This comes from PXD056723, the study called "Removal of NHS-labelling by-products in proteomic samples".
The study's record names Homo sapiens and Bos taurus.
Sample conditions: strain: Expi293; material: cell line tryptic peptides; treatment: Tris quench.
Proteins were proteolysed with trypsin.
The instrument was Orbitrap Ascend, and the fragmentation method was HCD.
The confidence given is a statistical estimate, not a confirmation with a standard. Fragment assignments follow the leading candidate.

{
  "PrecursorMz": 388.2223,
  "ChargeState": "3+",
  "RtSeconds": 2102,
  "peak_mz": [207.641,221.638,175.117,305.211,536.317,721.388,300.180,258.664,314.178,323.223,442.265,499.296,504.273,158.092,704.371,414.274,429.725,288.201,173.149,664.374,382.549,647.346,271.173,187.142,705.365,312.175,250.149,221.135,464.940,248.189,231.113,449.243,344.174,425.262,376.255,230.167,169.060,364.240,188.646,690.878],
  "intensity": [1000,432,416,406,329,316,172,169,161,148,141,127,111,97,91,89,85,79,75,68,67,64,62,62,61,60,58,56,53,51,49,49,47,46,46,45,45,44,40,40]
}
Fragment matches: b1^2 (221.638) | y1 (175.117) | cleaved tag (305.211) | y4 (536.317) | y6 (721.388) | b3^2 (314.178) | b1 (442.265) | b2 (499.296) | y1-NH3 (158.092) | y6-NH3 (704.371) | a1 (414.274) | b5-NH3^2 (429.725) | y2 (288.201) | y5 (664.374) | precursor-NH3^3 (382.549) | y5-NH3 (647.346) | y2-NH3 (271.173) | b2^2 (250.149)
Best candidate: (tmtpro)-HGQFTLR 98%
PTMs: a TMTpro tag on the N-terminus
Formula: C46[13C]7H84N14[15N]2O13
Mass error: -11.0 ppm
Intensity explained: 56%
Backbone bonds with an ion: 5 of 6
Residues whose order the peaks leave open: F4-T5